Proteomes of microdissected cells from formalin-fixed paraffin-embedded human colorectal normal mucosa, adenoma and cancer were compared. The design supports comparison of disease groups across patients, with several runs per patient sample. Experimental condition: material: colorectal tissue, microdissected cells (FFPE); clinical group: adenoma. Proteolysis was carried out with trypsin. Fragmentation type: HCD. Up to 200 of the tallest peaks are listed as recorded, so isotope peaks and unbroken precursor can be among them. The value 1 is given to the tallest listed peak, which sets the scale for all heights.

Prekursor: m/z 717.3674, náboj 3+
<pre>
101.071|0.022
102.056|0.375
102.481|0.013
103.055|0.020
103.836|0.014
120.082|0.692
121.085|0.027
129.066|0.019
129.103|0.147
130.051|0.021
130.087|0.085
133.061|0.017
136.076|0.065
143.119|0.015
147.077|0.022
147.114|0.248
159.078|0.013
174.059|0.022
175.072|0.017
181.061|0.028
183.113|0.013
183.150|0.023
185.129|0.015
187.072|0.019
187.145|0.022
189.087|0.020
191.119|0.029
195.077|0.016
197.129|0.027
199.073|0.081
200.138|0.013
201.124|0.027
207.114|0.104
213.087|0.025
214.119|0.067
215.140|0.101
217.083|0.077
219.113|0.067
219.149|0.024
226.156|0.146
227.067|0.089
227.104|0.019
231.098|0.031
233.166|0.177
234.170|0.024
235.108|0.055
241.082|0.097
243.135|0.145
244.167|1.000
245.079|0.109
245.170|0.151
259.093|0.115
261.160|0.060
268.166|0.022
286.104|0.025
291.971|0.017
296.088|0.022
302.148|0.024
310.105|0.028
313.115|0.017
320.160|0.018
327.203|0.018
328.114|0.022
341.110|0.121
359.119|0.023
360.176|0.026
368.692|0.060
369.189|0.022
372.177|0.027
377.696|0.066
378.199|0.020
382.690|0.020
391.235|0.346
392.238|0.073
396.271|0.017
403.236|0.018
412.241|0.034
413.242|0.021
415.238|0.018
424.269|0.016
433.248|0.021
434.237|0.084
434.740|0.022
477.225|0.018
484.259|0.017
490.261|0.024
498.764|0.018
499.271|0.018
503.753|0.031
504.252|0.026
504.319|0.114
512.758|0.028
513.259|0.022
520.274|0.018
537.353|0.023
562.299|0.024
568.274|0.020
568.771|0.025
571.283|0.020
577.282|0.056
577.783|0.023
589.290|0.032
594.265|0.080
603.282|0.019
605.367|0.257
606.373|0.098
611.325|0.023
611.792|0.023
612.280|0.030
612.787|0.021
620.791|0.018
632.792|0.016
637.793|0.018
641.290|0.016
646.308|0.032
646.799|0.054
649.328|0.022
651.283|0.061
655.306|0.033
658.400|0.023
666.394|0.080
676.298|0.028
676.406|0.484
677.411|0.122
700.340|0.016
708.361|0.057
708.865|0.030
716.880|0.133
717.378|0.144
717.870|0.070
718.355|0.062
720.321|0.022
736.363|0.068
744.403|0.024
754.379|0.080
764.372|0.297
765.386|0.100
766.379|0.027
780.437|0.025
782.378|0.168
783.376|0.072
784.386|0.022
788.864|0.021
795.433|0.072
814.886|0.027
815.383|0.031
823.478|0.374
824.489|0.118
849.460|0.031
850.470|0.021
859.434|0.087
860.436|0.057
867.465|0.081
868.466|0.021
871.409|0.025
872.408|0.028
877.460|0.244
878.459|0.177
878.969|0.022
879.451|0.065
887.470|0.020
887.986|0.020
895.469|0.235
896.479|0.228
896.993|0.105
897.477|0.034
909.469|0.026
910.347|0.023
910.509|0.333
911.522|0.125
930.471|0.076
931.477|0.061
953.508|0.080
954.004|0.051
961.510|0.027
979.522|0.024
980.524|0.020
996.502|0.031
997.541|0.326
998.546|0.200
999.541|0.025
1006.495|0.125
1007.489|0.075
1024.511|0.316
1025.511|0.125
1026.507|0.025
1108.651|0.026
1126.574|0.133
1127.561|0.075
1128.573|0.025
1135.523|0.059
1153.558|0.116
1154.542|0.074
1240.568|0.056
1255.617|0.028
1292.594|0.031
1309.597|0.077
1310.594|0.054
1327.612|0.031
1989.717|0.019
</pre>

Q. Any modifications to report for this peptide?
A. No modification to report.

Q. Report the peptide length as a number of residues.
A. 19 residues.

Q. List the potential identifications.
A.
1. EDNPRGLLEESSFATLFPK (confidence 0.99)

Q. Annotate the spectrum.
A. 244.17 = y2, 120.08 = F immonium, 676.41 = y6, 102.06 = a1, 823.48 = y7, 391.24 = y3, 910.51 = y8, 997.54 = y9, 1024.51 = b9, 764.37 = b7-18, 605.37 = y5, 147.11 = y1, 877.46 = b8-18, 895.47 = b8, 896.48 = b8 13C, 998.55 = y9 13C, 233.17 = int. LF-28, 878.46 = b8-18 13C, 782.38 = b7, 245.17 = y2 13C, 129.10 = y1-18, 226.16 = y2-18, 243.14 = int. LE, 1126.57 = y10, 1006.50 = b9-18, 1025.51 = b9 13C, 677.41 = y6 13C, 341.11 = b3-18, 824.49 = y7 13C, 1153.56 = b10, 259.09 = int. EE, 504.32 = y4, 245.08 = b2, 207.11 = int. SF-28, 215.14 = int. TL, 606.37 = y5 13C, 241.08 = int. EE-18, 227.07 = b2-18, 130.09 = y1-17, 666.39 = int. PRGLLE, 953.51 = y17^2+, 594.27 = b5-18, 217.08 = a2, 1309.60 = b12-18, 392.24 = y3 13C, 783.38 = b7 13C, 219.11 = int. FA, 651.28 = b6-18, 261.16 = int. LF, 1240.57 = b11, 577.28 = b10^2+, 235.11 = int. SF, 1310.59 = b12-18 13C, 954.00 = y17^2+ 13C, 412.24 = y7^2+, 897.48 = b8 13C2, 655.31 = b12-18^2+, 815.38 = b15-17^2+, 231.10 = int. EE-28, 503.75 = b9-18^2+, 1327.61 = b12, 612.28 = b5, 191.12 = int. FA-28, 512.76 = b9^2+, 1255.62 = y11, 372.18 = int. LEE, 814.89 = b15-18^2+, 197.13 = int. TL-18, 121.09 = F immonium 13C, 504.25 = b9-18^2+ 13C, 568.77 = b10-17^2+, 999.54 = y9 13C2, 1026.51 = b9 13C2, 979.52 = y9-18, 234.17 = int. LF-28 13C, 490.26 = y9-18^2+, 537.35 = int. PRGLL, 577.78 = b10^2+ 13C, 359.12 = b3, 611.79 = b11-18^2+, 658.40 = y6-18, 147.08 = int. SS-28, 187.15 = int. TL-28, 784.39 = b7 13C2, 513.26 = b9^2+ 13C, 413.24 = int. GLLE, 433.25 = int. FATL, 887.99 = y16-17^2+, 980.52 = y9-18 13C, 568.27 = b10-18^2+, 887.47 = y16-18^2+, 382.69 = b7-18^2+, 320.16 = int. FAT, 403.24 = y7-18^2+, 620.79 = b11^2+, 499.27 = y9^2+, 175.07 = int. SS, 424.27 = int. PRGL